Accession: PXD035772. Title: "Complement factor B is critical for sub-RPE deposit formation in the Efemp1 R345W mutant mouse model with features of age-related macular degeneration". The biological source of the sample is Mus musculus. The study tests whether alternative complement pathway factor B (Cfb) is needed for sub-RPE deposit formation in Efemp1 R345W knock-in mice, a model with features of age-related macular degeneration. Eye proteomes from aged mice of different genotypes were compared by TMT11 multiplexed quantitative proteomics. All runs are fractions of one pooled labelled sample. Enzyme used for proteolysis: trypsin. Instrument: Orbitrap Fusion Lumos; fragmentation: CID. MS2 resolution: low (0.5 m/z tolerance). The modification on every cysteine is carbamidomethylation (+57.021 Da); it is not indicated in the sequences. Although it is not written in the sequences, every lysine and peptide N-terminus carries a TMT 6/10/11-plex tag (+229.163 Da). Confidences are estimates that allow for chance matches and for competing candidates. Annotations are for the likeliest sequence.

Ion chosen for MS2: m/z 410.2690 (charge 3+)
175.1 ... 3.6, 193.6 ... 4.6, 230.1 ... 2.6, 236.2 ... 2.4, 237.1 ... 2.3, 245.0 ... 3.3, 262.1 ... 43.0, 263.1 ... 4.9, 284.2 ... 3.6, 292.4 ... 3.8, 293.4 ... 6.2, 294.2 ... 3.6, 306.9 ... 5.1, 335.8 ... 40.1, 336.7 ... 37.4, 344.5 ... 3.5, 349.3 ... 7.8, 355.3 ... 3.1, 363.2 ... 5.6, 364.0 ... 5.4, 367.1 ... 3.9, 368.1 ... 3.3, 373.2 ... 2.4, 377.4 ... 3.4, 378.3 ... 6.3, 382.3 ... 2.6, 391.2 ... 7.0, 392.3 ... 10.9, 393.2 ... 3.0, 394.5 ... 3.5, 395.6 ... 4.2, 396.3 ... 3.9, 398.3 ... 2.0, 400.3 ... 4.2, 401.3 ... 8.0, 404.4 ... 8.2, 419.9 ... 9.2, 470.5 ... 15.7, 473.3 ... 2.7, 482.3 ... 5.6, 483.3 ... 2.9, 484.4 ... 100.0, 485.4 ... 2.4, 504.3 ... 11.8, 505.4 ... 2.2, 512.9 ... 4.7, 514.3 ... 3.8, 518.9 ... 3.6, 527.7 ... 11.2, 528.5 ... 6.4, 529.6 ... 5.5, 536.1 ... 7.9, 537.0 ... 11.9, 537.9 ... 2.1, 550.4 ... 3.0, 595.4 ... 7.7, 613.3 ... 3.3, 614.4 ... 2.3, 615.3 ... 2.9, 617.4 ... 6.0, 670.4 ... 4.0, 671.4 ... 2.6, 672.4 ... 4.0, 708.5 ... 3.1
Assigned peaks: {"175.1": "y_1", "262.1": "y_2", "391.2": "y_3", "504.3": "y_4", "617.4": "y_5", "419.9": "b_5^2", "484.4": "b_6^2", "527.7": "b_7^2", "404.4": "parent-18^3", "505.4": "y_4 isotope"}
Peptide: RLILIESR
Confidence: firm, 99%
Competing matches: none
PTMs: only the fixed ones
Elemental formula: C52[13C]4H102N15[15N]O14
Intensity explained: 39%
From protein: Small ribosomal subunit protein uS15 (Rps13, P62301)
Residues: 114-121
Organism: Mus musculus
Observed mass: 1227.785 Da
Termini: one end was not made by the enzyme
Stretches of unproven order: R1-I3